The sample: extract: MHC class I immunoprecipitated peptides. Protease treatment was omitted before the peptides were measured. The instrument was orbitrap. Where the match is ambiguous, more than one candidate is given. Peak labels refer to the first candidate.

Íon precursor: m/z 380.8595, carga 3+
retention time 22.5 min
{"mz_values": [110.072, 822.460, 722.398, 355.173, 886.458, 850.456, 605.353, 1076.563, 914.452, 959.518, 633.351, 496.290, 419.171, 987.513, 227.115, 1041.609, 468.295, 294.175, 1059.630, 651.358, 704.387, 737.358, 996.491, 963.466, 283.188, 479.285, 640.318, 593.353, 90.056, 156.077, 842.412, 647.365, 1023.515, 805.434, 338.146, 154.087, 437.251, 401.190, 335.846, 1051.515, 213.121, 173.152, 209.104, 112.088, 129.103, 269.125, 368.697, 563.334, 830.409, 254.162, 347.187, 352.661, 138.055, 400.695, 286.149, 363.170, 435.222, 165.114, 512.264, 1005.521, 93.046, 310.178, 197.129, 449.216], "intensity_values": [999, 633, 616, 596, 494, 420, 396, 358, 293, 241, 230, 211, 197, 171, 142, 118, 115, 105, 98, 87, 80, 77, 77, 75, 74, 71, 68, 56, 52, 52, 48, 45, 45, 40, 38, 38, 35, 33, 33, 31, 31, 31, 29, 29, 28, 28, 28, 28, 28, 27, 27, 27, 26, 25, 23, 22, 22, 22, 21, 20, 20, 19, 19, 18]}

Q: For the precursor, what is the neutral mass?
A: Subtract 1.00728 from the m/z and multiply the result by 3: 1139.557 Da.

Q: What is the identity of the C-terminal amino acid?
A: That is alanine (A).

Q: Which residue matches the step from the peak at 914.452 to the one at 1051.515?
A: The gap comes to 137.063. The residue that fits is histidine (H), residue mass 137.059.

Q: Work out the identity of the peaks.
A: 90.056 is y(1), 110.072 is immonium H, 112.088 is immonium R-NH3, 209.104 is y(2)-H2O, 227.115 is y(2), 352.661 is b(5)²⁺, 355.173 is b(3)-CH4SO, 401.190 is b(6)²⁺, 419.171 is b(3), 437.251 is y(4), 449.216 is b(7)-NH3²⁺, 496.290 is ERPI internal, 593.353 is y(5), 640.318 is b(5)-CH4SO, 704.387 is y(6)-H2O, 722.398 is y(6), 850.456 is b(7)-CH4SO, 886.458 is a(7), 914.452 is b(7), 987.513 is b(8)-CH4SO, 1023.515 is a(8), 1051.515 is b(8)

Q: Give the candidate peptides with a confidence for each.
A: RM(ox)DERPIHA
How sure: 99%

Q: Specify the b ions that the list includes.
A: b3, b5, b6, b7 and b8.

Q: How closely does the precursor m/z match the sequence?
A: Theory gives m/z 380.8575; the error is then +5.3 ppm.

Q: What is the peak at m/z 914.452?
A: That peak, m/z 914.452, is b(7): the first 7 residues (RMDERPI), charge 1+.